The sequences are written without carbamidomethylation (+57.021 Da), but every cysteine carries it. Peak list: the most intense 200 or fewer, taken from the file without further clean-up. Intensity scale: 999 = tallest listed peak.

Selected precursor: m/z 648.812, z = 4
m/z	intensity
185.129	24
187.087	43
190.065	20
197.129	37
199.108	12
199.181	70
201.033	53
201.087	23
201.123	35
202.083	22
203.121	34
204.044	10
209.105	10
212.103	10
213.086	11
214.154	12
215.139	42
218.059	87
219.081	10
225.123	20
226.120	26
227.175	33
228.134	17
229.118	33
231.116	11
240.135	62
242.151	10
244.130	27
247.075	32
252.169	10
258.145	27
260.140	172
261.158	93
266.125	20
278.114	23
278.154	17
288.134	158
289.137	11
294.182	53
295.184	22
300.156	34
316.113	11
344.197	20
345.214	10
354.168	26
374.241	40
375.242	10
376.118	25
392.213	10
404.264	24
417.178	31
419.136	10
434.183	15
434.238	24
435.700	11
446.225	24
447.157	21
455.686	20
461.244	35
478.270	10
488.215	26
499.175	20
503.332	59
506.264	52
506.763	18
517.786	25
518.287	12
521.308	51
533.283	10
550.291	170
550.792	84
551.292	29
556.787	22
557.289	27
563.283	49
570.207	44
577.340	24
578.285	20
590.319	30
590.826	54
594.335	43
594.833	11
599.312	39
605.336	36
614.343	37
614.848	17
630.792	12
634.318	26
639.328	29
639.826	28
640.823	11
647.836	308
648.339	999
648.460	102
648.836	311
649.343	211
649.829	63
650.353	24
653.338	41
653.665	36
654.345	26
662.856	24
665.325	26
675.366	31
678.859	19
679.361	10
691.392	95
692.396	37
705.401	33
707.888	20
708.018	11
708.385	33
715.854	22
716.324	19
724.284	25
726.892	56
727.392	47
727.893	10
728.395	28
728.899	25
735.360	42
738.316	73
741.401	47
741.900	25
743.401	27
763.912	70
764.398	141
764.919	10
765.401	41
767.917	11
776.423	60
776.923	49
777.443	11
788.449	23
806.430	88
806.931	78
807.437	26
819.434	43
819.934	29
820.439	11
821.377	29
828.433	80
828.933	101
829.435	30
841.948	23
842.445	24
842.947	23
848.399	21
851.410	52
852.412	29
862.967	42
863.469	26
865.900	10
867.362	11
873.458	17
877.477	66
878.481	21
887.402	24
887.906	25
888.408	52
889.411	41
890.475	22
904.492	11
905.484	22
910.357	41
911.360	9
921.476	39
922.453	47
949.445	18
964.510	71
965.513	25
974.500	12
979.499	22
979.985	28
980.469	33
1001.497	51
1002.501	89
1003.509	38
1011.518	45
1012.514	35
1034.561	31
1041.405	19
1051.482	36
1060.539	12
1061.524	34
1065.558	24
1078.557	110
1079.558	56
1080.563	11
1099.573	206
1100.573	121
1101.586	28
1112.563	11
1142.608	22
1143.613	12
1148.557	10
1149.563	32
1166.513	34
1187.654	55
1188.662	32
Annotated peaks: none
Putative IDs: unknown
Measured neutral mass: 2591.219 Da

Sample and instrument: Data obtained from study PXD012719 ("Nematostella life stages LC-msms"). Species: Nematostella vectensis. Proteolysis: trypsin. Measured on Q Exactive (HCD).